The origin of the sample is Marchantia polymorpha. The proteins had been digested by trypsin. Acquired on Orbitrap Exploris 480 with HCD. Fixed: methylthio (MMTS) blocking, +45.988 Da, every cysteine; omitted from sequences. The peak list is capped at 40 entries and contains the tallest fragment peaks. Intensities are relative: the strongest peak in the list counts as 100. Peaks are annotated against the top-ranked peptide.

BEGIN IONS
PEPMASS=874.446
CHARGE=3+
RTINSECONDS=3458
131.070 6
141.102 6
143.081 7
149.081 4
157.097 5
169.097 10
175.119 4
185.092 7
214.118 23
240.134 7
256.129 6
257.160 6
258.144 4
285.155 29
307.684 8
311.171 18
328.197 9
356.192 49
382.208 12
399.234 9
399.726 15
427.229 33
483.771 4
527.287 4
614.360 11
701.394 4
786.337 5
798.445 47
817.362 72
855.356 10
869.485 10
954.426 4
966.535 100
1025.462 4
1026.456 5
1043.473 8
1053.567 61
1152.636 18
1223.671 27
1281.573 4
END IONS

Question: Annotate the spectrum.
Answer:
175.119 → y_1
614.360 → y_6
307.684 → y_6++
701.394 → y_7
798.445 → y_8
399.726 → y_8++
869.485 → y_9
966.535 → y_10
483.771 → y_10++
1053.567 → y_11
527.287 → y_11++
1152.636 → y_12
1223.671 → y_13
143.081 → b_2
214.118 → b_3
285.155 → b_4
356.192 → b_5
427.229 → b_6
257.160 → y_2-NH3
1281.573 → b_15-H2O
328.197 → a_5
399.234 → a_6
141.102 → int AP-CO
157.097 → int SP-CO
169.097 → int AP
185.092 → int SP
240.134 → int AAP
256.129 → int SPA
258.144 → int SVA
311.171 → int AAAP

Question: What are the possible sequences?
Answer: AAAAAAPTSASNNNSVAVSPAPSPAATVR (confidence 99%)

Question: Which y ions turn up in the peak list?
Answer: y1, y6, y7, y8, y9, y10, y11, y12 and y13.

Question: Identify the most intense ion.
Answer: The m/z 966.535 peak is y_10, meaning the last 10 residues (PAPSPAATVR), charge 1+.

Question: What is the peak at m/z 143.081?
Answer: Assignment for m/z 143.081: b_2, i.e. the first 2 residues (AA), charge 1+.